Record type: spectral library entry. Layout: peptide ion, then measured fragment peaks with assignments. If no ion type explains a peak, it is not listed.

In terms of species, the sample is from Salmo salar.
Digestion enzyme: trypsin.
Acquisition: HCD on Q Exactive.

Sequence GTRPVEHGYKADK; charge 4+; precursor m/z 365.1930
102.055 127 immonium E
110.072 999 immonium H
112.087 123 immonium R-NH3
129.102 997 y1-H2O
130.086 273 y1-NH3
131.082 143 a2
136.076 273 immonium Y
147.113 401 y1
158.093 83 b3^2+
159.078 97 b2
195.088 118 internal HG
262.139 234 y2
273.477 130 y7^3+
315.177 279 b3
333.176 227 y3
341.182 81 y6^2+
350.937 121 y12^4+
360.694 138 precursor-H2O^4+
389.204 200 b7^2+
400.707 115 y7-H2O^2+
409.711 164 y7^2+
417.716 190 b8^2+
467.581 102 y12^3+
486.243 293 internal HGYK
511.297 131 b5
640.338 108 b6
681.358 161 y6
Match confidence: very high, 99%

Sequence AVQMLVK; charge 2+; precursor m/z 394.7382
101.071 69 immonium Q
129.102 88 y1-H2O
130.086 93 y1-NH3
143.117 999 a2
147.112 175 y1
171.112 188 b2
185.164 23 internal LV-CO
213.160 11 internal LV
217.136 31 internal ML-CO
228.134 24 internal VQ
228.170 20 y2-H2O
232.111 23 internal QM-CO
245.132 51 internal ML
246.181 131 y2
260.106 104 internal QM
299.171 32 b3
344.198 18 internal MLV
359.263 59 y3
373.189 138 internal QML
430.210 11 b4
472.259 48 internal VQML
490.303 77 y4
601.338 154 y5-NH3
618.363 136 y5
717.434 14 y6
Match confidence: very high, 99%